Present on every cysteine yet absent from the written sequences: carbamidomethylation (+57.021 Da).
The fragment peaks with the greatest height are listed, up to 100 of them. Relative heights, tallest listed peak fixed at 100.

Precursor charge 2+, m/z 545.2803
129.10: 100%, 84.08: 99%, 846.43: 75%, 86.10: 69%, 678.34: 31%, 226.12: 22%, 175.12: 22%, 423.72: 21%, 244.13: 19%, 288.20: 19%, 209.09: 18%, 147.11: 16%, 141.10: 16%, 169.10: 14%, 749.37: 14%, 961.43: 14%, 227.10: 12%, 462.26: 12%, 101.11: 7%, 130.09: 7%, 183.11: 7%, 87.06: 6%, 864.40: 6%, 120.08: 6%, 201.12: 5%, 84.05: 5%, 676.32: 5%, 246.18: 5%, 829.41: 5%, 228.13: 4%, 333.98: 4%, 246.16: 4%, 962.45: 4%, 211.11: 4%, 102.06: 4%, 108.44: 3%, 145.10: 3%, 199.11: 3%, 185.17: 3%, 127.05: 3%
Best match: KDPASESLSR - 0.99
Calculated monoisotopic mass: 1088.5462 Da
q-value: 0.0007
Neutral mass: 1088.546 Da
Assignments: 175.12 y1; 462.26 y4; 678.34 y6; 749.37 y7; 846.43 y8; 423.72 y8++; 244.13 b2; 829.41 y8-NH3; 226.12 b2-H2O; 227.10 b2-NH3; 101.11 a1; 141.10 int. PA-CO; 169.10 int. PA; 183.11 int. SL-H2O; 201.12 int. SL; 84.05 imm E-H2O; 84.08 imm K-NH3; 86.10 imm L/I; 102.06 imm E

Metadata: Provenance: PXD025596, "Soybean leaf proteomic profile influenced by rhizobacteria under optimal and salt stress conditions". The sample originates from Glycine max. Conditions of this sample: material: leaf; setting: growth chamber, vermiculite; time: 28 days after planting. Proteolytic enzyme: trypsin. MS/MS acquired on Q Exactive HF.